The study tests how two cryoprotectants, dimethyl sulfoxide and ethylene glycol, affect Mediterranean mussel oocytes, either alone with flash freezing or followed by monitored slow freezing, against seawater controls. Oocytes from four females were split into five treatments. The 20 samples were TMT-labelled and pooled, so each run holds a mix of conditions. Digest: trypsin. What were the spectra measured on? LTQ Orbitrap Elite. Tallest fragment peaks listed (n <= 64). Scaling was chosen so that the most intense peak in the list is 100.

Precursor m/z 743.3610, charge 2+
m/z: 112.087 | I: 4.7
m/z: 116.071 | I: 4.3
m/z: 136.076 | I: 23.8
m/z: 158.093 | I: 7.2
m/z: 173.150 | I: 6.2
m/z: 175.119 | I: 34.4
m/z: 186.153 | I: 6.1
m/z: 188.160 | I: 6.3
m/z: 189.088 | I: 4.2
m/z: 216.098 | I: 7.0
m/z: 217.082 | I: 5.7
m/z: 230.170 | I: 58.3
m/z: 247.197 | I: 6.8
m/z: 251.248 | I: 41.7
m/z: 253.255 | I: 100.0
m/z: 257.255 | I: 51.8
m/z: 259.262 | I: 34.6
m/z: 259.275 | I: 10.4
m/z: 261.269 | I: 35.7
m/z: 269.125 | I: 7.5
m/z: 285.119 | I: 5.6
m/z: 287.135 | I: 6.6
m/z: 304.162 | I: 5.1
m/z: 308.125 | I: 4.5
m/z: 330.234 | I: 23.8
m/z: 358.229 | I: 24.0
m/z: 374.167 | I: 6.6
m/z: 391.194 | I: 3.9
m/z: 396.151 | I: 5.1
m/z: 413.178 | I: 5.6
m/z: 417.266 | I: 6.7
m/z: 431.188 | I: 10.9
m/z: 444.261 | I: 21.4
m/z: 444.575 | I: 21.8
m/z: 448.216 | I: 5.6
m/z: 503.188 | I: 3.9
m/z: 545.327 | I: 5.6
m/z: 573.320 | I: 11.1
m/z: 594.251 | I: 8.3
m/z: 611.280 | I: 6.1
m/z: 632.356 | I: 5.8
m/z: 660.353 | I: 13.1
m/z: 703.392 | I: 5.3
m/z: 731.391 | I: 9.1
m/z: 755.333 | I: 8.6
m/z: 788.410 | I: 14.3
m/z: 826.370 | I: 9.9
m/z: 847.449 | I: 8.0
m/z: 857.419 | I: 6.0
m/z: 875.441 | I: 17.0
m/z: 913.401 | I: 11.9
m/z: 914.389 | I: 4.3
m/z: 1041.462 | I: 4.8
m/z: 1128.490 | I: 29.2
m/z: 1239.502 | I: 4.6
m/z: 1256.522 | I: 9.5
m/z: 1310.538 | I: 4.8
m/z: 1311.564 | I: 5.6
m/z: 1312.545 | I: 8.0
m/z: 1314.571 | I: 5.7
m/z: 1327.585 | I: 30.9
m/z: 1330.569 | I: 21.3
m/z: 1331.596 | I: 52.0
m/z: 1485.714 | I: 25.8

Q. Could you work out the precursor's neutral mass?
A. Taking the proton mass 1.00728 off the m/z and then multiplying by 2 gives 1484.707 Da.

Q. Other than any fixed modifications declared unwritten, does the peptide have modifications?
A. Yes (a TMT 6/10/11-plex tag on the N-terminus).

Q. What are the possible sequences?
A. [+229.1629]-QSQSAGSYGSER [confident, 99%]

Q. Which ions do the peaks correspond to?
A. 175.119: y(1); 304.162: y(2); 391.194: y(3); 448.216: y(4); 611.280: y(5); 755.333: y(7); 826.370: y(8); 913.401: y(9); 1041.462: y(10); 1128.490: y(11); 358.229: b(1); 573.320: b(3); 660.353: b(4); 731.391: b(5); 788.410: b(6); 875.441: b(7); 158.093: y(1)-NH3; 287.135: y(2)-NH3; 374.167: y(3)-NH3; 431.188: y(4)-NH3; 594.251: y(5)-NH3; 330.234: a(1); 417.266: a(2); 545.327: a(3); 632.356: a(4); 703.392: a(5); 847.449: a(7); 1485.714: prec; 216.098: int. SAG; 308.125: int. GSY; 112.087: imm R-NH3; 136.076: imm Y; 230.170: cleaved tag

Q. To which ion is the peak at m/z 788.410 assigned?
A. m/z 788.410 is labelled b(6), which refers to the first 6 residues (QSQSAG), charge 1+.

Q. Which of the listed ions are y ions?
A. y1, y2, y3, y4, y5, y7, y8, y9, y10 and y11.

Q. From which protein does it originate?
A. Uncharacterized protein (MGAL_10B006584, A0A8B6BZ76), residues 732 to 743.

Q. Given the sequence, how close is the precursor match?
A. Since the calculated m/z is 743.3602, the error works out to +1.1 ppm.